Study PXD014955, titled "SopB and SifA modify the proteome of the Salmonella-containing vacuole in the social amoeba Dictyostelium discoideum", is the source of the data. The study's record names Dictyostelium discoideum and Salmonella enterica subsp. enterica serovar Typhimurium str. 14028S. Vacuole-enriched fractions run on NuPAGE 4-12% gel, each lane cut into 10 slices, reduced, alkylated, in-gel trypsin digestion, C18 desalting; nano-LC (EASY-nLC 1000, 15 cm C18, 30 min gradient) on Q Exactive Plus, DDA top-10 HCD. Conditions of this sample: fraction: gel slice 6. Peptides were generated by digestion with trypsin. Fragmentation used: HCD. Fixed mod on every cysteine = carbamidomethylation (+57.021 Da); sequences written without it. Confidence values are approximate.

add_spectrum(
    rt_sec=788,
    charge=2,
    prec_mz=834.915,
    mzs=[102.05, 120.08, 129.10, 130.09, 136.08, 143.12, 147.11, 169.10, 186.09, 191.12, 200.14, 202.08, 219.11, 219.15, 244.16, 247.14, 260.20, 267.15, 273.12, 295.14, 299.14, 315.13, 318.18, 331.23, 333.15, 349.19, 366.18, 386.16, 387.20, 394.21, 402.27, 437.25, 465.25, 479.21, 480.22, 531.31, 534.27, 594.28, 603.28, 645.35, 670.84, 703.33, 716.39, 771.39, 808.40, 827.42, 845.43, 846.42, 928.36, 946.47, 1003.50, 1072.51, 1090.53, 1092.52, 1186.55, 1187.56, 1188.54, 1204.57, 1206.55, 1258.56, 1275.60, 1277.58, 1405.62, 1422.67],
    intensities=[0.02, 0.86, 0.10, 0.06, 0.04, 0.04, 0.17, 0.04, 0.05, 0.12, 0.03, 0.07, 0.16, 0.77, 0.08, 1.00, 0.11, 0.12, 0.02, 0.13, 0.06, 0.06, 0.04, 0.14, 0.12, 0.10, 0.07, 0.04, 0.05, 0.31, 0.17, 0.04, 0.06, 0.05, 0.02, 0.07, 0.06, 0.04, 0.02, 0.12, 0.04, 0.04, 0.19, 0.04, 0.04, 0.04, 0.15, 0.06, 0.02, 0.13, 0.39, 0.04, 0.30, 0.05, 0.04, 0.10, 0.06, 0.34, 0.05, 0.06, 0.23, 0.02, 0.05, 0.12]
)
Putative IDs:
* VFFANSGTEANEAALK [secure]
Calculated monoisotopic mass: 1667.8155 Da
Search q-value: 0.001
From protein: Probable acetylornithine aminotransferase, mitochondrial (argD, Q55DT8)
Species: Dictyostelium discoideum
Observed mass: 1667.815 Da
Peaks accounted for: 147.11 -> y1, 260.20 -> y2, 331.23 -> y3, 402.27 -> y4, 531.31 -> y5, 645.35 -> y6, 716.39 -> y7, 845.43 -> y8, 946.47 -> y9, 1003.50 -> y10, 1090.53 -> y11, 1204.57 -> y12, 1275.60 -> y13, 1422.67 -> y14, 247.14 -> b2, 394.21 -> b3, 465.25 -> b4, 129.10 -> y1-H2O, 130.09 -> y1-NH3, 827.42 -> y8-H2O, 1072.51 -> y11-H2O, 1187.56 -> y12-NH3, 594.28 -> y12-NH3^2, 703.33 -> y14-NH3^2, 219.15 -> a2, 437.25 -> a4, 186.09 -> int. AN, 191.12 -> int. FA-CO, 202.08 -> int. NS, 219.11 -> int. FA, 267.15 -> int. FF-CO, 273.12 -> int. ANS, 295.14 -> int. FF, 315.13 -> int. EAN, 333.15 -> int. FAN, 366.18 -> int. FFA, 386.16 -> int. ANEA, 480.22 -> int. FFAN, 102.05 -> immonium E, 120.08 -> immonium F